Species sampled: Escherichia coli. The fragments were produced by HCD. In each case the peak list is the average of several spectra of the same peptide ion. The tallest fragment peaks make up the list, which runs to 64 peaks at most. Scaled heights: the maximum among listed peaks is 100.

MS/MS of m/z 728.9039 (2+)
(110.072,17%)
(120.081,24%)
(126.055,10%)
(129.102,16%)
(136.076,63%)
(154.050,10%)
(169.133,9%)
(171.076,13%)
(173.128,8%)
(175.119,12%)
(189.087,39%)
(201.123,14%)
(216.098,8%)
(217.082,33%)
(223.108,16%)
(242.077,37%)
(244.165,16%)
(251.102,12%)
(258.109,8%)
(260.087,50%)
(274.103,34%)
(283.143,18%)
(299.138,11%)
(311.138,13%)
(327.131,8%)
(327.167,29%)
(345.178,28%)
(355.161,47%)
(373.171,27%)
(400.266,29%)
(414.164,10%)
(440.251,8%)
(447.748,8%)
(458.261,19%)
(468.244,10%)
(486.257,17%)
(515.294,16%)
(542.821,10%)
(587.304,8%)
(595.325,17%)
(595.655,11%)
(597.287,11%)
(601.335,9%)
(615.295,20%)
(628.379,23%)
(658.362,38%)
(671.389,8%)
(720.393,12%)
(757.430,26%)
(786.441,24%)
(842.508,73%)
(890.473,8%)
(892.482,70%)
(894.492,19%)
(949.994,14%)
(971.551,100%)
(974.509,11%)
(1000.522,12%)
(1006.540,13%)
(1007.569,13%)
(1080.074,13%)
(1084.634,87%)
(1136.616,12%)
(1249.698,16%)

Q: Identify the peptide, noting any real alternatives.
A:
1. N[Deamidated]GSILEITLDRPK, very strong, 99%

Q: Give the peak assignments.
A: 129.10 -> y1-H2O+, 173.13 -> internal SI-CO, 201.12 -> internal SI, 242.08 -> b3-H2O+, 244.17 -> y2+, 260.09 -> b3+, 345.18 -> a4+, 355.16 -> b4-H2O+, 373.17 -> b4+, 400.27 -> y3+, 458.26 -> a5+, 468.24 -> b5-H2O+, 486.26 -> b5+, 515.29 -> y4+, 542.82 -> y9++, 587.30 -> a6+, 597.29 -> b6-H2O+, 615.30 -> b6+, 628.38 -> y5+, 671.39 -> y12++, 720.39 -> prec-NH3++, 842.51 -> y7+, 971.55 -> y8+, 1084.63 -> y9+

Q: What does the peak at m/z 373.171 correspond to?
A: That's b4+ at m/z 373.171, in other words the first 4 residues (NGSI), charge 1+.

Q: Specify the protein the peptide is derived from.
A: Carnitinyl-CoA dehydratase (caiD, P31551), residues 10 to 22.

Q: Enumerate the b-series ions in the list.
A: b3, b4, b5 and b6.